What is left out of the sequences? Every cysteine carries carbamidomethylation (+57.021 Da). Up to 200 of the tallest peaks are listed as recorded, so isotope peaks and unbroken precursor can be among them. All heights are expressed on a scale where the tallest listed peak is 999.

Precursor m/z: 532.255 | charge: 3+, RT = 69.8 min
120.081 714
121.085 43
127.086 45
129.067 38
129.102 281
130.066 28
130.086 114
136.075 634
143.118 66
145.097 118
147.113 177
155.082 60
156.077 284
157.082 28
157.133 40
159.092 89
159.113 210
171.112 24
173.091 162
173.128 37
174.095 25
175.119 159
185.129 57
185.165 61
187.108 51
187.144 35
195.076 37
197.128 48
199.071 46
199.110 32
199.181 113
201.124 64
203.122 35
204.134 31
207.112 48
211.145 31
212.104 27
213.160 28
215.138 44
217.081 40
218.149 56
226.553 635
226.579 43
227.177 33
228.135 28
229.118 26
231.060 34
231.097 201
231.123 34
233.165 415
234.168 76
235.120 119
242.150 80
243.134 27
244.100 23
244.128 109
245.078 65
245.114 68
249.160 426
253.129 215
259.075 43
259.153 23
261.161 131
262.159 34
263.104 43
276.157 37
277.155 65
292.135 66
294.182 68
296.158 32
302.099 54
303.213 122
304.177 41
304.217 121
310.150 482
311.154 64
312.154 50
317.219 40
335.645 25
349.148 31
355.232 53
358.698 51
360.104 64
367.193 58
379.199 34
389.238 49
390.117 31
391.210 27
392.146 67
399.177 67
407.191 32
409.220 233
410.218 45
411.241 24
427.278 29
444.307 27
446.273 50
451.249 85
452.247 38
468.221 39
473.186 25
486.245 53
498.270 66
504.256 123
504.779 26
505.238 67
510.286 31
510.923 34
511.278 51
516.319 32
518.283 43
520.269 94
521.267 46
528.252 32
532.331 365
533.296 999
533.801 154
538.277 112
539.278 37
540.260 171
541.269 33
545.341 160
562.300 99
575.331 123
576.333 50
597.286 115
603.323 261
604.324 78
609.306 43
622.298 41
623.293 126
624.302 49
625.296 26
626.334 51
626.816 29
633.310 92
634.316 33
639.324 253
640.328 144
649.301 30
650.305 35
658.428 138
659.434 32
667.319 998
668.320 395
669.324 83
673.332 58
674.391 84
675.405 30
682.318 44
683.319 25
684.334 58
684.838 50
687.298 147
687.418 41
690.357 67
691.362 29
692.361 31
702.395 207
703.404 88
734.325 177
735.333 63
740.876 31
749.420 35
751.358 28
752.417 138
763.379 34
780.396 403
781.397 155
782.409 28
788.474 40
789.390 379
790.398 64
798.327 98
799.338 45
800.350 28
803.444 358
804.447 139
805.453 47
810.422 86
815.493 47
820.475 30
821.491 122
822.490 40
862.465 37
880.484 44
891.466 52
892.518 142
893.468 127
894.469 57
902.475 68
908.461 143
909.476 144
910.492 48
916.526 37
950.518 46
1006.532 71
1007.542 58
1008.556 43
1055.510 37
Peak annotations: b5 at 667.319 | immonium F at 120.081 | y3 at 310.150 | b6 at 780.396 | b5 iso1 at 668.320 | y1 at 156.077 | a5 at 639.324 | y4 at 409.220 | y2 at 253.129 | y5 at 540.260 | b6 iso1 at 781.397 | y6 at 687.298 | a5 iso1 at 640.328 | b7 at 908.461 | y6-CH4SO at 623.293 | y2-H2O at 235.120 | b4 at 538.277 | y7-NH3 at 798.327 | b4-H2O at 520.269 | b3 at 451.249 | b5 iso2 at 669.324 | y3 iso1 at 311.154 | y6-CH4SO iso1 at 624.302 | b4-H2O iso1 at 521.267 | immonium F iso1 at 121.085 | b2 at 304.177 | b4 iso1 at 539.278 | b6-NH3 at 763.379 | p-CH4SO+++ at 510.923 | b8++ at 528.252 | y1 iso1 at 157.082 | y7-CH4SO at 751.358 | y4-H2O at 391.210
ID: RFFSEIQM[+15.9949]MVGPH
Certainty: 0.95
Alternative assignments: -
PTMs: oxidation on M8; Elemental formula: C71H107N19O19S2; Bond coverage: 11 of 12; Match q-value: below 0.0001; Protein match: Glutamate dehydrogenase (Ferpe_1357, H9UD41); Cleavage: one end was not made by the enzyme; Order not fixed by the main ion series: R1-F2

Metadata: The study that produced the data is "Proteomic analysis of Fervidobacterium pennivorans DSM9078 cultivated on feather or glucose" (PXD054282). This sample is of Fervidobacterium pennivorans DSM 9078 origin. Proteins were extracted by bead-beating, briefly run into SDS-PAGE as a single band, alkylated and digested with trypsin. Peptides were analysed on an Orbitrap Exploris 480 in data-dependent mode and quantified by spectral counting. Conditions of this sample: strain: DSM 9078; genome: CP003260. enzyme=trypsin. The instrument was Orbitrap Exploris 480.